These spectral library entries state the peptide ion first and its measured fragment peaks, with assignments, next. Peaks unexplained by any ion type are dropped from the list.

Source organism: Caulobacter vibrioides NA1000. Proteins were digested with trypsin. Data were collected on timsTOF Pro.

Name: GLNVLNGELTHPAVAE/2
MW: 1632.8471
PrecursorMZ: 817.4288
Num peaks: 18
384.222 19 b4
469.314 20 a5
480.280 21 b5-NH3
497.307 27 b5
594.317 24 b6-NH3
623.317 39 y6
724.364 19 y7
780.389 19 b8-NH3
797.415 36 b8
837.448 25 y8
838.449 26 y8 13C
1023.514 100 y10
1137.540 45 y11
1148.612 28 b11
1232.611 20 y12-H2O
1250.642 65 y12
1415.771 35 b14
1486.797 58 b15
Match probability: 99%

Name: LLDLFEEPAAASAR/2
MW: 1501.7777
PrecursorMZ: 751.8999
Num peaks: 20
199.177 4 a2
261.157 7 internal-LF
342.203 29 b3
376.188 13 internal-DLF
404.223 6 y4
427.287 17 a4
455.283 15 b4
489.268 10 internal-LDLF
524.753 6 y10²⁺
546.295 5 y6
602.353 23 b5
625.342 4 y7-H2O
643.351 100 y7
731.397 9 b6
772.394 60 y8
860.437 16 b7
901.430 59 y9
1048.501 28 y10
1161.598 9 y11
1276.620 9 y12
Match probability: 99%

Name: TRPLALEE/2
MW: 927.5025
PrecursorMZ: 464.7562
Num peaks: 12
258.151 8 b2
259.091 26 y2-H2O
355.214 4 b3
395.262 7 internal-PLAL
468.294 16 b4
511.332 20 a5
524.310 5 internal-PLALE
539.327 58 b5
624.418 54 a6
652.414 100 b6
753.461 17 a7
781.452 74 b7
Match probability: 98%

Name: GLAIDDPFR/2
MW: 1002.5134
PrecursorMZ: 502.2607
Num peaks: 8
242.151 3 b3
402.211 9 y3-NH3
415.184 3 internal-AIDD
419.239 78 y3
534.265 15 y4
649.292 100 y5
745.345 3 y6-NH3
833.414 74 y7
Match probability: 99%